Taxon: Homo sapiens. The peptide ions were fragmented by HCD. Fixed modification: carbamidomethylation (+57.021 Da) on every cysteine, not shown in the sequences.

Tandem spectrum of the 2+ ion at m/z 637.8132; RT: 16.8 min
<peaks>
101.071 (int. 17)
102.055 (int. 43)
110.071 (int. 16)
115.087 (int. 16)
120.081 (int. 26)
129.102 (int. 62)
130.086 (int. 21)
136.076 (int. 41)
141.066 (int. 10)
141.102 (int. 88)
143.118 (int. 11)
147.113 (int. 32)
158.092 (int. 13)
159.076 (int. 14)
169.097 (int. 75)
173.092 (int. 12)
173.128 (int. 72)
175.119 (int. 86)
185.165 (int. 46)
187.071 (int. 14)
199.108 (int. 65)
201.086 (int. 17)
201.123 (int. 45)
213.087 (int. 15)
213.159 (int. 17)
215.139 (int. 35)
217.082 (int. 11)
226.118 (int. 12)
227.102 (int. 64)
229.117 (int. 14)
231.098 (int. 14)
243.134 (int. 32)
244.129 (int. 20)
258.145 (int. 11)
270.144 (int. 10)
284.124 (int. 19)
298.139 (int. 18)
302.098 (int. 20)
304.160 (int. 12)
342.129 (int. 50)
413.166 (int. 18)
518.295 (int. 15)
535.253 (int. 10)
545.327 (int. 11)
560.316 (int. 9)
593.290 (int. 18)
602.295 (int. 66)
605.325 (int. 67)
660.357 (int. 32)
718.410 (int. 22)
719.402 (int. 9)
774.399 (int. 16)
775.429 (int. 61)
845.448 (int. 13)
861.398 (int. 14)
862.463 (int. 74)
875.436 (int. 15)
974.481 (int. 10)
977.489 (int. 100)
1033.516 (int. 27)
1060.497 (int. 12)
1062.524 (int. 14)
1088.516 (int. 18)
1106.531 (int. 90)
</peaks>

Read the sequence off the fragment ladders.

Precursor at m/z 637.8132 and 2+, hence neutral mass 1273.612 Da.

y ions: C-terminus first, starting mass water plus a proton (19.018):
y1 175.119: +156.101 = R
y2 304.160: +129.041 = E
y4 518.295: +214.135 = possibly L/I + T
y5 605.325: +87.030 = S
y6 718.410: +113.085 = L/I
y7 775.429: +57.019 = G
y8 862.463: +87.034 = S
y9 977.489: +115.026 = possibly D
y10 1106.531: +129.042 = E
The whole peptide (MH+) lies 168.09 above the last y ion, matching possibly A + P

b-ion series, N-terminus onward, starting at 1.007 (a proton):
b2 169.097: +168.090 = possibly A + P
b3 298.139: +129.042 = E
b4 413.166: +115.027 = possibly D

Partial sequence: (168.090 Da)E(115.027 Da)SGLS(214.135 Da)ER. L stands for leucine or isoleucine, which have the same mass.

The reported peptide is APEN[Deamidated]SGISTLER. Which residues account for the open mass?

168.090 = AP (calculated 168.090)
115.027 = N[Deamidated] (calculated 115.027)
214.135 = TL (calculated 214.132)
Whole peptide: calculated 1273.615 Da, measured 1273.612.

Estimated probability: 99%
Assigned peaks: 102.055 imm. E, 141.102 a2, 158.092 y1-NH3, 169.097 b2, 173.128 int IS-CO, 175.119 y1, 199.108 int PE-CO, 201.123 int IS, 215.139 int TL, 227.102 int PE, 243.134 int LE, 258.145 int SGI, 270.144 a3, 298.139 b3, 304.160 y2, 342.129 int PEN[Deamidated], 413.166 b4, 518.295 y4, 593.290 y11-H2O²⁺, 602.295 y11²⁺, 605.325 y5, 718.410 y6, 775.429 y7, 862.463 y8, 977.489 y9, 1088.516 y10-H2O, 1106.531 y10